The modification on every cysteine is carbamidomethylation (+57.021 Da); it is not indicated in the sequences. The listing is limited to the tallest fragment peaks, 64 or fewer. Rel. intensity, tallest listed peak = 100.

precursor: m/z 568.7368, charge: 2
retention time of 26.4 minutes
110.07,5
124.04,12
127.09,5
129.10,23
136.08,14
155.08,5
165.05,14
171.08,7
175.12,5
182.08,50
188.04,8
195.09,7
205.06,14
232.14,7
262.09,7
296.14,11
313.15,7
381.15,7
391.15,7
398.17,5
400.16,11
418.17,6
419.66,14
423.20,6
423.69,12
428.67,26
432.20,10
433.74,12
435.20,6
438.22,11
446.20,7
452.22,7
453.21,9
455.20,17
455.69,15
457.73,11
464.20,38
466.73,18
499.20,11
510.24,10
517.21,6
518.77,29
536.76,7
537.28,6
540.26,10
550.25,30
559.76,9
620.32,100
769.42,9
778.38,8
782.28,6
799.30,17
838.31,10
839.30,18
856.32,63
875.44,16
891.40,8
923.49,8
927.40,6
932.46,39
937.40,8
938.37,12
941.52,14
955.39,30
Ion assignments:
182.08,y(1)
381.15,b(3)
799.30,b(7)
400.16,b(7)^2+
856.32,b(8)
428.67,b(8)^2+
955.39,b(9)
782.28,b(7)-NH3
391.15,b(7)-H2O^2+
838.31,b(8)-H2O
839.30,b(8)-NH3
419.66,b(8)-H2O^2+
938.37,b(9)-NH3
927.40,a(9)
110.07,imm. H
136.08,imm. Y
Matches:
1. QDHP(ox)SSMGVY (prob. 35%)
2. QDHPSSM(ox)GVY (prob. 20%)
Too few site-determining ions to place the modification firmly.

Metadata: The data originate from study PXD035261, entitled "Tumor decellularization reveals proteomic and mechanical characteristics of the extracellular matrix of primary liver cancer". The origin of the sample is Homo sapiens. Digestion enzyme: trypsin. The instrument was Orbitrap Fusion Lumos, and the fragmentation method was HCD.